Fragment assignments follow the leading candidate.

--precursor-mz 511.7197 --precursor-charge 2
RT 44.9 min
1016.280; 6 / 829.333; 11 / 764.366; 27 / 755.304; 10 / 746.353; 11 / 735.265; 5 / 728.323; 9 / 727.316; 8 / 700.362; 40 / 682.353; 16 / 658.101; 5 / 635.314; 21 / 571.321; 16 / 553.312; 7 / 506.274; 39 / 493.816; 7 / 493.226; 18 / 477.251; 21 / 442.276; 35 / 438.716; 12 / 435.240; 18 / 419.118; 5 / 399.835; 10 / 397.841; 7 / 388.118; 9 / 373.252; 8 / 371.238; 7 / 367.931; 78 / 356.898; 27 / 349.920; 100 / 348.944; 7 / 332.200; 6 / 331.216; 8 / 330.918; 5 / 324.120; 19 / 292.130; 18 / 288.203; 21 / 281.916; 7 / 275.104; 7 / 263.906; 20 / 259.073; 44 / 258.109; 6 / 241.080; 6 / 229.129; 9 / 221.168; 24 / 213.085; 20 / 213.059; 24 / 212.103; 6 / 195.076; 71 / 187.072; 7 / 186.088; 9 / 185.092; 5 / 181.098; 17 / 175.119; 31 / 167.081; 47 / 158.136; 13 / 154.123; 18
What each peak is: 175.119: y1, 288.203: y2, 435.240: y3, 506.274: y4, 635.314: y5, 764.366: y6, 259.073: b2, 388.118: b3, 371.238: y3-CH4SO, 442.276: y4-CH4SO, 571.321: y5-CH4SO, 700.362: y6-CH4SO, 746.353: y6-H2O, 195.076: b2-CH4SO, 324.120: b3-CH4SO
Sequences that fit:
* (pyro)-QM(ox)EEAM(ox)IR, probability 0.99
Formula: C40H67N11O16S2
Monoisotopic mass: 1021.4209 Da
Matched intensity: 38%
Bond coverage: 6 of 7
Protein's organism: Chlamydomonas reinhardtii
Neutral mass: 1021.425 Da
Order not fixed by the main ion series: Q1-M2

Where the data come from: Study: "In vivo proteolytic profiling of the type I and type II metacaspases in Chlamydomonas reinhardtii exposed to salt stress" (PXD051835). Taxon: Chlamydomonas reinhardtii. The sample: material: cells; extract: N-terminal peptides enriched by strong cation exchange; mix: wild type (light label) and metacaspase mutant (heavy label). The digestion used trypsin. Fragmentation: HCD; instrument: Q Exactive HF.